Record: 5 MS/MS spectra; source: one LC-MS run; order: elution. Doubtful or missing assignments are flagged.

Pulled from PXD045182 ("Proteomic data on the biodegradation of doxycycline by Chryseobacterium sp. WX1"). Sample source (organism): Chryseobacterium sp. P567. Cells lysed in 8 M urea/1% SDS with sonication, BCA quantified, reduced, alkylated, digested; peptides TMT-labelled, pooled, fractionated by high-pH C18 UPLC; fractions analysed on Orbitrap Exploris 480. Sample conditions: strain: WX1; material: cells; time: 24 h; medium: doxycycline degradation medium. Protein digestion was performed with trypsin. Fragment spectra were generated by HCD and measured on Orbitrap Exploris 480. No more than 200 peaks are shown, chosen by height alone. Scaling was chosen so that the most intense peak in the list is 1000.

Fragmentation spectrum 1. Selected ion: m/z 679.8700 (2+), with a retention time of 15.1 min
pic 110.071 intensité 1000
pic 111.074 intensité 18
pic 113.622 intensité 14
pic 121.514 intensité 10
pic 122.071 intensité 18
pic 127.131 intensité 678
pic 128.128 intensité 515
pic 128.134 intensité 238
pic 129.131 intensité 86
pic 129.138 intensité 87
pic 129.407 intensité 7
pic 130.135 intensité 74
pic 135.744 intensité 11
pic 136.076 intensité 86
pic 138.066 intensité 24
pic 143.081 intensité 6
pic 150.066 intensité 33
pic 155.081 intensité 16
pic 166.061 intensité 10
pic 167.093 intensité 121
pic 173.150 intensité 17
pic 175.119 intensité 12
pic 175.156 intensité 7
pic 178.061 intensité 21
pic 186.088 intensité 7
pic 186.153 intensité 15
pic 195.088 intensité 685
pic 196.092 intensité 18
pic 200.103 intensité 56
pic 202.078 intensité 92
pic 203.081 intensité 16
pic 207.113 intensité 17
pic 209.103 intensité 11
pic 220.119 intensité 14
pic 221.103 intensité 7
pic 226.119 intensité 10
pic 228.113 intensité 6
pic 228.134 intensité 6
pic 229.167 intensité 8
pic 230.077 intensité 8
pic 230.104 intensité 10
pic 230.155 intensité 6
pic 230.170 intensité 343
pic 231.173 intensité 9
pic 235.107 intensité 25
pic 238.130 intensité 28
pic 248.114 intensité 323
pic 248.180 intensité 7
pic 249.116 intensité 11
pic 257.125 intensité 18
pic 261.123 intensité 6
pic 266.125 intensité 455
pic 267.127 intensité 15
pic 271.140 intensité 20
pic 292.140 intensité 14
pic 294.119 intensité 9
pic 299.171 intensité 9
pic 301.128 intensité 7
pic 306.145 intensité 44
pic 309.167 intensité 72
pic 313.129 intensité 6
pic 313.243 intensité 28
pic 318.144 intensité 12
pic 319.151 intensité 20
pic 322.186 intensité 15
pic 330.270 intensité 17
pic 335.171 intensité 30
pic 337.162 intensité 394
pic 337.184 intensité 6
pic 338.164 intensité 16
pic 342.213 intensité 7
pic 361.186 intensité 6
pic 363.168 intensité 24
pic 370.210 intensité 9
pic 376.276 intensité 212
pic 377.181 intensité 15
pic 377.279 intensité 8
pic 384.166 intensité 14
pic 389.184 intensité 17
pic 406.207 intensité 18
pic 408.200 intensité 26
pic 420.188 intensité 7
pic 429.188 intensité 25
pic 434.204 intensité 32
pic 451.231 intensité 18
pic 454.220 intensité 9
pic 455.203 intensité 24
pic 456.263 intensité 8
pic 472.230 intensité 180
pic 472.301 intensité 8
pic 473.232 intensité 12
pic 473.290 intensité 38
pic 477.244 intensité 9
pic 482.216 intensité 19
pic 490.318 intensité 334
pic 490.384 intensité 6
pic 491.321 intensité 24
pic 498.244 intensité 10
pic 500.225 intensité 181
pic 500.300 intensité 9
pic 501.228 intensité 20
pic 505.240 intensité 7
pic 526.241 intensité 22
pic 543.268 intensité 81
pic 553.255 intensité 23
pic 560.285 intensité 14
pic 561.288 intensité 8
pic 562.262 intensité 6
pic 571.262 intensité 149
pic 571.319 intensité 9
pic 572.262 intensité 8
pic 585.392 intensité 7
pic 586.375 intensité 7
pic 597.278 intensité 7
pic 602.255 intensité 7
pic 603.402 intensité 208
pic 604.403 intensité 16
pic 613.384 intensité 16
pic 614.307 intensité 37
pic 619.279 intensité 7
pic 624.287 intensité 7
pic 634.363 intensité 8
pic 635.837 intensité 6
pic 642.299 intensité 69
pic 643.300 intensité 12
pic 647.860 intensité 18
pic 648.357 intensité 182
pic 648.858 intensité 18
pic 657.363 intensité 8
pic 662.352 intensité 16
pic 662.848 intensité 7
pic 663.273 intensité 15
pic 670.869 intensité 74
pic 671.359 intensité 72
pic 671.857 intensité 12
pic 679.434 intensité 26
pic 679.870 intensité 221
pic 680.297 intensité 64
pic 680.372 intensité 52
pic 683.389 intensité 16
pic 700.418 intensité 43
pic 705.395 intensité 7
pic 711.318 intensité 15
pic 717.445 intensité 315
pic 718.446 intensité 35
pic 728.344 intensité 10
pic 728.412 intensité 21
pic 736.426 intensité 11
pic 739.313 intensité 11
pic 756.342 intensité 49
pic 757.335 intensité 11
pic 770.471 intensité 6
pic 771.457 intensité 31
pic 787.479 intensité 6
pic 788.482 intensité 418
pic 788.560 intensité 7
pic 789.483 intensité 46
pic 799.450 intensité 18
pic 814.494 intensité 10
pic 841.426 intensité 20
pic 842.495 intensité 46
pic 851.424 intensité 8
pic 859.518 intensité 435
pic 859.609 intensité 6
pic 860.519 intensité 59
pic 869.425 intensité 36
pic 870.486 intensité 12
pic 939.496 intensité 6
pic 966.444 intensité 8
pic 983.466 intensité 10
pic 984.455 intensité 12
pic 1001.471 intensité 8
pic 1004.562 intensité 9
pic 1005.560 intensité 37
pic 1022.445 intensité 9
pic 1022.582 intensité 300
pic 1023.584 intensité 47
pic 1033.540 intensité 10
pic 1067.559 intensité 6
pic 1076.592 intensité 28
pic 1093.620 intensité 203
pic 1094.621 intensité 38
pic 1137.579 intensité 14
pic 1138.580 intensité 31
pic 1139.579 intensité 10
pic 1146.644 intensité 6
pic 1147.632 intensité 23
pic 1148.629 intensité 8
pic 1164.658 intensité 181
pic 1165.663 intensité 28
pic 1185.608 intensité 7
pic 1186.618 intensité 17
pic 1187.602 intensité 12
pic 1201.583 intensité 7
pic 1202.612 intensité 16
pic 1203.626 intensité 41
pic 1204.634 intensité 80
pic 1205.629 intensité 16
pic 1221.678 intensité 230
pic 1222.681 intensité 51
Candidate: HGAAYAANLNK[TMT6plex]
Estimated confidence: near certain, 99%
Monoisotopic mass: 1357.7305 Da; Error: -3.7 ppm; Precursor neutral mass: 1357.725 Da
Interpreted peaks: 110.071 immonium H, 195.088 b2, 127.131 reporter ion, 128.128 reporter ion, 266.125 b3, 859.518 y6, 788.482 y5, 337.162 b4, 230.170 whole tag, 490.318 y2, 248.114 b3-H2O, 717.445 y4, 1022.582 y7, 128.134 reporter ion, 1221.678 y10, 679.870 precursor^2, 376.276 y1, 603.402 y3, 1093.620 y8, 500.225 b5, 1164.658 y9, 472.230 a5, 571.262 b6, 167.093 a2, 129.138 reporter ion, 129.131 reporter ion, 136.076 immonium Y, 543.268 a6, 130.135 reporter ion, 670.869 precursor-H2O^2, 309.167 a4, 671.359 precursor-NH3^2, 642.299 b7, 860.519 y6 isotope, 200.103 int GAA, 680.372 precursor^2 isotope, 1222.681 y10 isotope, 756.342 b8, 1023.584 y7 isotope, 842.495 y6-NH3, 789.483 y5 isotope, 306.145 int AAY, 700.418 y4-NH3, 1094.621 y8 isotope, 473.290 y2-NH3, 1005.560 y7-NH3, 614.307 a7, 869.425 b9, 718.446 y4 isotope, 771.457 y5-NH3, 238.130 a3, 1165.663 y9 isotope, 1076.592 y8-NH3, 235.107 int AY, 491.321 y2 isotope, 363.168 int GAAY, 553.255 b6-H2O, 1147.632 y9-NH3, 841.426 a9, 501.228 b5 isotope, 319.151 b4-H2O, 482.216 b5-H2O, 196.092 b2 isotope, 257.125 int AAN, 111.074 immonium H isotope, 207.113 int AY-CO, 338.164 b4 isotope, 604.403 y3 isotope, 377.181 int AAYA, 267.127 b3 isotope, 671.857 precursor-NH3^2 isotope, 643.300 b7 isotope, 473.232 a5 isotope, 739.313 b8-NH3, 249.116 b3-H2O isotope, 983.466 b10, 728.344 a8, 370.210 int AANL, 231.173 whole tag isotope, 299.171 int ANL, 966.444 b10-NH3, 572.262 b6 isotope, 377.279 y1 isotope, 1148.629 y9-NH3 isotope, 585.392 y3-H2O, 420.188 int YAAN, 186.088 int AN, 586.375 y3-NH3, 624.287 b7-H2O, 143.081 int AA, 228.134 int NL

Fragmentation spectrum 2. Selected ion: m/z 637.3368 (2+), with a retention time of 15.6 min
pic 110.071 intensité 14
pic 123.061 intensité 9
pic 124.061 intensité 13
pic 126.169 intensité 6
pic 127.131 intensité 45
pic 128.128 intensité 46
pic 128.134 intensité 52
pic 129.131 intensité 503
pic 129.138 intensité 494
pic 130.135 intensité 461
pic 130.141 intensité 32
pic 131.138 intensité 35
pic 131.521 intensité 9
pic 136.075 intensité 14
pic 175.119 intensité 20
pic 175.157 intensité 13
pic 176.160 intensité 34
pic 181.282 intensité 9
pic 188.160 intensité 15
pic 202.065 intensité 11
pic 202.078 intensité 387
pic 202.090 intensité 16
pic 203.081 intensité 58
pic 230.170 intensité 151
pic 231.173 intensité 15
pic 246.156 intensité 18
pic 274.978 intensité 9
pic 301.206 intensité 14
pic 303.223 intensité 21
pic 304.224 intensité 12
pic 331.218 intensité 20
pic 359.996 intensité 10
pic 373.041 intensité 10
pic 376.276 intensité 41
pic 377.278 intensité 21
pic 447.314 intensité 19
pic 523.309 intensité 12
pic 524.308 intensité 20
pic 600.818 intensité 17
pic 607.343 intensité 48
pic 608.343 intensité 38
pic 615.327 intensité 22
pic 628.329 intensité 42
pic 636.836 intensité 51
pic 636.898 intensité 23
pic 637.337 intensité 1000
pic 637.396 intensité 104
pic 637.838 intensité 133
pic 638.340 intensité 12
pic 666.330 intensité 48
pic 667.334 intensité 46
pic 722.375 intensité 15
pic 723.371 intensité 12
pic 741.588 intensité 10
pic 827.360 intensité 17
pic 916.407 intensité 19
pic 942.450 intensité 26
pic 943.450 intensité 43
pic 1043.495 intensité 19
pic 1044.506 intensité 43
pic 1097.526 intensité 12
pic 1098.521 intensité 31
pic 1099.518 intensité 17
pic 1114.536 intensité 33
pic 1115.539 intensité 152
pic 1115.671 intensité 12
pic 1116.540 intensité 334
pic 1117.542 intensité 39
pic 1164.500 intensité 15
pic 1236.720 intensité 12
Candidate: [TMT6plex]-TGYDC[Carbamidomethyl]AK[TMT6plex] at M+1
Estimated confidence: very likely, 85%
Competing matches: anything else - long shot, 15%
Monoisotopic mass: 1271.6586 Da; Precursor neutral mass: 1272.659 Da (M+1 peak)
Interpreted peaks: 637.337 precursor^2 isotope, 129.131 reporter ion, 129.138 reporter ion, 130.135 reporter ion, 230.170 whole tag, 637.838 precursor^2 2nd isotope, 128.134 reporter ion, 636.836 precursor^2, 666.330 b4, 607.343 y3, 667.334 b4 isotope, 128.128 reporter ion, 127.131 reporter ion, 943.450 y6 isotope, 628.329 precursor-NH3^2, 376.276 y1, 608.343 y3 isotope, 131.138 reporter ion, 130.141 reporter ion, 942.450 y6, 377.278 y1 isotope, 303.223 a1, 331.218 b1, 524.308 a3 isotope, 447.314 y2, 231.173 whole tag isotope, 722.375 y4, 136.075 immonium Y, 523.309 a3, 638.340 precursor^2 3rd isotope

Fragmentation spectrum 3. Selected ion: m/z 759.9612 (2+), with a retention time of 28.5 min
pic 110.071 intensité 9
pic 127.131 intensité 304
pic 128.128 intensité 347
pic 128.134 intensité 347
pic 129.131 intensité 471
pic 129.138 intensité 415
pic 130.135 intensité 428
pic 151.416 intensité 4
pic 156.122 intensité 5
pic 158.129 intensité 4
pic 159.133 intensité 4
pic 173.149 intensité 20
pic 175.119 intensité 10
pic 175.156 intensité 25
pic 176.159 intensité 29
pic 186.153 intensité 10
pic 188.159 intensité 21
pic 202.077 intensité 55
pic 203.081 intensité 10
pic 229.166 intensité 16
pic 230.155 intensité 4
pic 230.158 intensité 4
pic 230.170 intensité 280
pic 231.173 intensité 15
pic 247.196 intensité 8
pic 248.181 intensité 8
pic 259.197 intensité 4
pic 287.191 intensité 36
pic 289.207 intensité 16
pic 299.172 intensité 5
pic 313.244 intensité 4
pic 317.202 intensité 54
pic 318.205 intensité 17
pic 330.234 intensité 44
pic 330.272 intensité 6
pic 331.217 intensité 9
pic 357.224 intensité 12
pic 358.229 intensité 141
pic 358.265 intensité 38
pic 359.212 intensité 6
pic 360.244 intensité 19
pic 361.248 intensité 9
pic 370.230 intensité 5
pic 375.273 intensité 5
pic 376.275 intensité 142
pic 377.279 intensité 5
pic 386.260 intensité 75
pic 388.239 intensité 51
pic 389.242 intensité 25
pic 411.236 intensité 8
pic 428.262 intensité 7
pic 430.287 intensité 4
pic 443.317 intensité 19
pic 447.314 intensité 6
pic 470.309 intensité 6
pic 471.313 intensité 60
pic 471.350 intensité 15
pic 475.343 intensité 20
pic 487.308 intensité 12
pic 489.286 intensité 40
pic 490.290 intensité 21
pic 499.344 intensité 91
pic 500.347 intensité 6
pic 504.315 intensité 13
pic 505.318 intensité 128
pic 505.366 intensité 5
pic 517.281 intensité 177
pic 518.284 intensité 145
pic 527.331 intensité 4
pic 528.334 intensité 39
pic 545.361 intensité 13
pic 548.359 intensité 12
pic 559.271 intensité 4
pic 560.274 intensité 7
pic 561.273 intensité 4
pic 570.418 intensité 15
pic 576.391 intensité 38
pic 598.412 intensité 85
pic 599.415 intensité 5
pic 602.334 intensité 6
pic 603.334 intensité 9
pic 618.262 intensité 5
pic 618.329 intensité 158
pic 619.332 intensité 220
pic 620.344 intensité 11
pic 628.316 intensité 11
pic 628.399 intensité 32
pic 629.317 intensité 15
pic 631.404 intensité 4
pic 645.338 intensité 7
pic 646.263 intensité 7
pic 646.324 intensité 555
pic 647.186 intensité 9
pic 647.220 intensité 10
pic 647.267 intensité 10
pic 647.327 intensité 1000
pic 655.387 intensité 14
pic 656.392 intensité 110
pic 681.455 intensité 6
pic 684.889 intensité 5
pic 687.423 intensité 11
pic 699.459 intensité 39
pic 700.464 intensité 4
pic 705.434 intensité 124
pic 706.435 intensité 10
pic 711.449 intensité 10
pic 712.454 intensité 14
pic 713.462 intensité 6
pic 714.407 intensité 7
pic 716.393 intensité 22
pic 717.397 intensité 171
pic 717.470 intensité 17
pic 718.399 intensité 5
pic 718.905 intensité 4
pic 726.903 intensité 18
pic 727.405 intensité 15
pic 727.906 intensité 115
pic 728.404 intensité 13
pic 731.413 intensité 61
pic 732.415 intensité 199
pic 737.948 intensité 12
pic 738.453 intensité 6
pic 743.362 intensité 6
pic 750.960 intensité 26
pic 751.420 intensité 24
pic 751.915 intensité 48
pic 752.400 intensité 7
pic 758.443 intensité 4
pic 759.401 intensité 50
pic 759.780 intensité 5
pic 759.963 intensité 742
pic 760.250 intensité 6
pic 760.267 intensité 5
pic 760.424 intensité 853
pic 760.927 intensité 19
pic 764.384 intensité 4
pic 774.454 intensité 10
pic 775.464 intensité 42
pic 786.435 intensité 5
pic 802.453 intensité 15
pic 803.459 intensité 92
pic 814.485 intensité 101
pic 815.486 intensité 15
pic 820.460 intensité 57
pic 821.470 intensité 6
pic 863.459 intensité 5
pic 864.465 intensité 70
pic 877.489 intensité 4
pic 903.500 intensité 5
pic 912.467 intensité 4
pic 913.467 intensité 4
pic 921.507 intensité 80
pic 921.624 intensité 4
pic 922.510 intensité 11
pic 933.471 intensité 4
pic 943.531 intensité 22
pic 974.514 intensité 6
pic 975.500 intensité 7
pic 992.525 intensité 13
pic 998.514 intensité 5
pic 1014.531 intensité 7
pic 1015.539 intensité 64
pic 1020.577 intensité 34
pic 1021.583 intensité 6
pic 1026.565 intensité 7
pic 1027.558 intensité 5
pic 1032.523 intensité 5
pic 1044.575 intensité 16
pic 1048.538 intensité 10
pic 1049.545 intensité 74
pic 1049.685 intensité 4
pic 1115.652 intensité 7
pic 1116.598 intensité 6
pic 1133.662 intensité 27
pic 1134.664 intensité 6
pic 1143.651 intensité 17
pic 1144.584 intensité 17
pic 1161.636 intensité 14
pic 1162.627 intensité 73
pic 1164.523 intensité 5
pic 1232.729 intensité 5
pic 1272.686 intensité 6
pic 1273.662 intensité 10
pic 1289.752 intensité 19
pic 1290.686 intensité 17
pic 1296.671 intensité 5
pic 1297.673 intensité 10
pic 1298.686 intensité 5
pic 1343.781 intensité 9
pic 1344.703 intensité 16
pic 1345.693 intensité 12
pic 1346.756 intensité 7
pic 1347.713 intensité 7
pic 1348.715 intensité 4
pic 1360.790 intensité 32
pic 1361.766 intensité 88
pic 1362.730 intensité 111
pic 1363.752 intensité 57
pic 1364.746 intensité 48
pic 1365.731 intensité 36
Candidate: [TMT6plex]-GVLVTN[Deamidated]ETVK[TMT6plex]
Estimated confidence: near certain, 99%
Monoisotopic mass: 1517.9071 Da; Error: +0.5 ppm; Precursor neutral mass: 1517.908 Da
Interpreted peaks: 759.963 precursor^2, 129.131 reporter ion, 130.135 reporter ion, 129.138 reporter ion, 128.128 reporter ion, 128.134 reporter ion, 127.131 reporter ion, 230.170 whole tag, 376.275 y1, 705.434 y4, 814.485 b6, 499.344 b3, 598.412 b4, 921.507 y6, 386.260 b2, 820.460 y5, 699.459 b5, 576.391 y3, 358.265 a2, 287.191 b1, 1020.577 y7, 1133.662 y8, 750.960 precursor-H2O^2, 943.531 b7, 475.343 y2, 1143.651 b9, 1044.575 b8, 815.486 b6 isotope, 471.350 a3, 802.453 y5-H2O, 570.418 a4, 231.173 whole tag isotope, 687.423 y4-H2O, 922.510 y6 isotope, 706.435 y4 isotope, 1115.652 y8-H2O, 1026.565 b8-H2O, 1021.583 y7 isotope, 500.347 b3 isotope, 681.455 b5-H2O, 1134.664 y8 isotope, 821.470 y5 isotope, 377.279 y1 isotope, 1232.729 y9, 903.500 y6-H2O, 599.415 b4 isotope, 259.197 a1, 700.464 b5 isotope

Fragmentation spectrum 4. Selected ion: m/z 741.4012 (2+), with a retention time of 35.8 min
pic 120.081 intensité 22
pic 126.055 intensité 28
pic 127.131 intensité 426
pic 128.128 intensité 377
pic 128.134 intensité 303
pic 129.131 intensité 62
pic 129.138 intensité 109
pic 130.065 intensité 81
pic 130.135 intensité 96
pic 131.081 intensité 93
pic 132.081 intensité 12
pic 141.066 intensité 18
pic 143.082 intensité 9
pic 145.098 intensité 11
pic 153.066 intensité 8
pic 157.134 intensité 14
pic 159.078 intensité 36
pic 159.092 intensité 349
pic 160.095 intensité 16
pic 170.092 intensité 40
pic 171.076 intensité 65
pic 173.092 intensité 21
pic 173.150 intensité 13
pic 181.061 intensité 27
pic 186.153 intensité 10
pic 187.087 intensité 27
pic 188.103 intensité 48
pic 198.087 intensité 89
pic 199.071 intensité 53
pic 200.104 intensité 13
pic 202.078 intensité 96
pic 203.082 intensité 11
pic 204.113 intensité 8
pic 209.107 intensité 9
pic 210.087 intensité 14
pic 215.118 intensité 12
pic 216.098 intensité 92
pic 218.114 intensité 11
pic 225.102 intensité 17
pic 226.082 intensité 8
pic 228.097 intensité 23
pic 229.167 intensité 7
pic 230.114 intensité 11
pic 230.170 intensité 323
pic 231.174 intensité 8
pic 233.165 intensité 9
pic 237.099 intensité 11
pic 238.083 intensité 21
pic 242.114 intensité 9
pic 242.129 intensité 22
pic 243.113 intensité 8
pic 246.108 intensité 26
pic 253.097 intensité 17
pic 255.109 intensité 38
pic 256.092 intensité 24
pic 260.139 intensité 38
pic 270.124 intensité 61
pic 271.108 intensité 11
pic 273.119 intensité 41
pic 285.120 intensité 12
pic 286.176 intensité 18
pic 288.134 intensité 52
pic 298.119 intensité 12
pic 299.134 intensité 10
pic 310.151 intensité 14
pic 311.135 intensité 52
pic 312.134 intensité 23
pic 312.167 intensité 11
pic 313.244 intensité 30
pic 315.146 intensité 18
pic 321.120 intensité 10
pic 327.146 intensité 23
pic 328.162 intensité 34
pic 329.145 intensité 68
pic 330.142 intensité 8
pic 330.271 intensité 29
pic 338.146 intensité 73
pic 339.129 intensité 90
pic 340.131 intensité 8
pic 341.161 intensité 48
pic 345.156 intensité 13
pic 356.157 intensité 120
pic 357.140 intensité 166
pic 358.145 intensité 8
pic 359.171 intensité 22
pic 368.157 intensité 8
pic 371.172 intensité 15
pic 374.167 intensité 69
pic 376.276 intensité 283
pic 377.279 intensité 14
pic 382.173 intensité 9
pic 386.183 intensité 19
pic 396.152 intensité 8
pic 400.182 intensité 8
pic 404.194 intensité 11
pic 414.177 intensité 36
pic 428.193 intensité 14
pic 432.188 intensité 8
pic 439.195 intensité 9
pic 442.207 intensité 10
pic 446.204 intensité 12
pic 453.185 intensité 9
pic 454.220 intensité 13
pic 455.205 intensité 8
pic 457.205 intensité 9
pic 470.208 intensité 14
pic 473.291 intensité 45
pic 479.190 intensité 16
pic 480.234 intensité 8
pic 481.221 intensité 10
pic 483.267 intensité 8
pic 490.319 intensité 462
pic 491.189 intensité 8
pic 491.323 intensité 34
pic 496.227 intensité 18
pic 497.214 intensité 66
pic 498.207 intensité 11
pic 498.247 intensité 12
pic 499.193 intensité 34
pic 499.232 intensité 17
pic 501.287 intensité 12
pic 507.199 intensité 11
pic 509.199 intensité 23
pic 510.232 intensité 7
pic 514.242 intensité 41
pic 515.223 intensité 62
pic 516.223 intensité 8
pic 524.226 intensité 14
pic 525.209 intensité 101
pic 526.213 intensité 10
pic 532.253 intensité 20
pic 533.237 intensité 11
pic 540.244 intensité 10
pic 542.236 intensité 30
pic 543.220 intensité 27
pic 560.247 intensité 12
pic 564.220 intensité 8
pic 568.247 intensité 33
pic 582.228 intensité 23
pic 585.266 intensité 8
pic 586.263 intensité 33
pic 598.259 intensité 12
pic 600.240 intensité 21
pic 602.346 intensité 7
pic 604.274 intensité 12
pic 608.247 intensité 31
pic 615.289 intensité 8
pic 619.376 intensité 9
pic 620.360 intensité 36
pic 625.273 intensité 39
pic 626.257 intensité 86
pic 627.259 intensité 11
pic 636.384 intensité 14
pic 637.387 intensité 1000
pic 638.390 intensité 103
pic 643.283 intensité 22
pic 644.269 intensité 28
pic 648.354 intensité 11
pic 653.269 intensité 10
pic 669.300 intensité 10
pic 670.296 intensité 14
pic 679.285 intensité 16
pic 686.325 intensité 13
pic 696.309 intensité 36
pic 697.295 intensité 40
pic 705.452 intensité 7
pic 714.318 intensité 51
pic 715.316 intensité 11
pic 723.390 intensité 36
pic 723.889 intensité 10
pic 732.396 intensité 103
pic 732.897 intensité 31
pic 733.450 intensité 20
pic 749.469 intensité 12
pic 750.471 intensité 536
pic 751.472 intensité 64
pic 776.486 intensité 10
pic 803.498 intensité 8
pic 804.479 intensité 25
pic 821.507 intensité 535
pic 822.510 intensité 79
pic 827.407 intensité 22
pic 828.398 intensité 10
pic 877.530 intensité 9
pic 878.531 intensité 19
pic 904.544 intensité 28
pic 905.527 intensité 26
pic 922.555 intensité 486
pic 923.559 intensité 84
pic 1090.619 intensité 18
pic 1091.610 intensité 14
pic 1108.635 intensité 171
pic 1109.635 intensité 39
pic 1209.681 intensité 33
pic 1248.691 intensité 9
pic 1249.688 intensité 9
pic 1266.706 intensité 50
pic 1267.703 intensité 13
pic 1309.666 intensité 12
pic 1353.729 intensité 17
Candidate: QSGTWTAIFNK[TMT6plex]
Estimated confidence: near certain, 99%
Monoisotopic mass: 1480.7877 Da; Error: +0.1 ppm; Precursor neutral mass: 1480.788 Da
Interpreted peaks: 637.387 y3, 750.471 y4, 821.507 y5, 922.555 y6, 490.319 y2, 127.131 reporter ion, 128.128 reporter ion, 159.092 immonium W, 230.170 whole tag, 128.134 reporter ion, 376.276 y1, 1108.635 y7, 357.140 b4-NH3, 356.157 b4-H2O, 129.138 reporter ion, 638.390 y3 isotope, 732.396 precursor-H2O^2, 130.135 reporter ion, 131.081 int GT-CO, 216.098 b2, 198.087 b2-H2O, 923.559 y6 isotope, 822.510 y5 isotope, 374.167 b4, 751.472 y4 isotope, 129.131 reporter ion, 270.124 int TW-H2O, 199.071 b2-NH3, 288.134 int TW, 714.318 b7-H2O, 1266.706 y9, 188.103 a2, 341.161 int WTA-H2O, 473.291 y2-NH3, 273.119 b3, 1109.635 y7 isotope, 255.109 b3-H2O, 260.139 int TW-CO, 159.078 int GT, 620.360 y3-NH3, 491.323 y2 isotope, 1209.681 y8, 732.897 precursor-H2O^2 isotope, 542.236 b5-H2O, 904.544 y6-H2O, 644.269 b6-NH3, 543.220 b5-NH3, 246.108 int SGT, 905.527 y6-NH3, 804.479 y5-NH3, 256.092 b3-NH3, 327.146 int GTW-H2O, 228.097 int SGT-H2O, 359.171 int WTA, 643.283 b6-H2O, 120.081 immonium F, 827.407 b8-H2O, 173.092 int TA, 733.450 y4-NH3, 532.253 a5, 1090.619 y7-H2O, 141.066 int GT-H2O, 286.176 int TAI, 1353.729 y10, 160.095 immonium W isotope, 377.279 y1 isotope, 1267.703 y9 isotope, 345.156 int GTW, 446.204 int GTWT, 560.247 b5, 145.098 int TA-CO, 715.316 b7-H2O isotope, 619.376 y3-H2O, 1249.688 y9-NH3, 1248.691 y9-H2O, 358.145 b4-NH3 isotope, 432.188 int SGTW, 231.174 whole tag isotope

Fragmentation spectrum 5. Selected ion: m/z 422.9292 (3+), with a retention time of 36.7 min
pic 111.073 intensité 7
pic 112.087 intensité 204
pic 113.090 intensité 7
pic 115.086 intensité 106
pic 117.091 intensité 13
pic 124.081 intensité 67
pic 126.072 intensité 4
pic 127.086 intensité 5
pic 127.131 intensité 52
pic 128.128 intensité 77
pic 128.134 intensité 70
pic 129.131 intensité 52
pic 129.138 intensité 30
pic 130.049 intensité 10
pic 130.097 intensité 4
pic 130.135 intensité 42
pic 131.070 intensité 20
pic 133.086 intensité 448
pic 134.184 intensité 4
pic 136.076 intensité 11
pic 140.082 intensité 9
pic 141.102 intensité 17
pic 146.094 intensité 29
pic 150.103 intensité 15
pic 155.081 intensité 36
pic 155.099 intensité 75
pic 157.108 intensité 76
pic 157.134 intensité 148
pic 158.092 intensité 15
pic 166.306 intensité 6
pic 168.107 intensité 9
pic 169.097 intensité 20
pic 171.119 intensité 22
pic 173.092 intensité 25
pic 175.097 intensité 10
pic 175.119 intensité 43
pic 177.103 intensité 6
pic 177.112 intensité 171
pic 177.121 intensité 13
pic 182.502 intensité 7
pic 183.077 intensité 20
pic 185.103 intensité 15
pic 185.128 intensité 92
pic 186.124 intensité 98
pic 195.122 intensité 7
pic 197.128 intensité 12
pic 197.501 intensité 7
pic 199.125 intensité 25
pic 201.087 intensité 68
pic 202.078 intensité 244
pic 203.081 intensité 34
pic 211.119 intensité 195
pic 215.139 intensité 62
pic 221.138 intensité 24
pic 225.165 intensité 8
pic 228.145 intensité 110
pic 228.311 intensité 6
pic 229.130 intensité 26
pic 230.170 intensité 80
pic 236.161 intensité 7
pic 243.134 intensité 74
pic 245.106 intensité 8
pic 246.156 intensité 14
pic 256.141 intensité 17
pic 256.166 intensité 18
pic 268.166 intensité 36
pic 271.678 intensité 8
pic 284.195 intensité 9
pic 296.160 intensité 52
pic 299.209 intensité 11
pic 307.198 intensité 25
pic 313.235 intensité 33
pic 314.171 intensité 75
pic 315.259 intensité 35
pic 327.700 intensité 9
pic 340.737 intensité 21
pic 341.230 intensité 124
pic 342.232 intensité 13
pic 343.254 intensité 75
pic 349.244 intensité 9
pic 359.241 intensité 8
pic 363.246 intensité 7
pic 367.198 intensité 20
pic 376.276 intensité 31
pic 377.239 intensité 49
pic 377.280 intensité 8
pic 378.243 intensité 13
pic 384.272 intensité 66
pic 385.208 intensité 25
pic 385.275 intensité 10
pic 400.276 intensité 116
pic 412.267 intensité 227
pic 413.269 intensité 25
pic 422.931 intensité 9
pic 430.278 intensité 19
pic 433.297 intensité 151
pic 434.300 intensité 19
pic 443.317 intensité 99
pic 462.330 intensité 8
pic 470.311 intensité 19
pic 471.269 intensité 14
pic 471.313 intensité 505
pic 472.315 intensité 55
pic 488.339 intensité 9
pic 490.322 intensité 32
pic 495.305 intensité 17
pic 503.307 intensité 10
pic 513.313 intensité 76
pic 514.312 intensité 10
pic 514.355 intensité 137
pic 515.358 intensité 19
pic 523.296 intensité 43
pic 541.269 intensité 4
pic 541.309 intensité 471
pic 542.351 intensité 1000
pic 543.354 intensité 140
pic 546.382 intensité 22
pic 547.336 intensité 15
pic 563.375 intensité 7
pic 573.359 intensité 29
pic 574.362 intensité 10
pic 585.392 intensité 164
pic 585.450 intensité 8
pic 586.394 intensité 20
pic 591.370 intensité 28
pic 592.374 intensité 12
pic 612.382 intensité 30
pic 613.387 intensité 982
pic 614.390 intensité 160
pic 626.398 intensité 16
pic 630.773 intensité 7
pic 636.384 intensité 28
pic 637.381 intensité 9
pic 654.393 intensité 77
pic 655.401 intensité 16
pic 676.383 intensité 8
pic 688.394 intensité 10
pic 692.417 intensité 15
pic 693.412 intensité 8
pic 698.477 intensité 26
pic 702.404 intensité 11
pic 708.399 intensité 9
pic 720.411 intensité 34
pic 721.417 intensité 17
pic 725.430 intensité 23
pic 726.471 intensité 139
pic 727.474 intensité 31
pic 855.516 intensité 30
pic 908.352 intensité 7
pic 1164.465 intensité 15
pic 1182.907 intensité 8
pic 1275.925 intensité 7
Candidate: no confident match
Precursor neutral mass: 1265.766 Da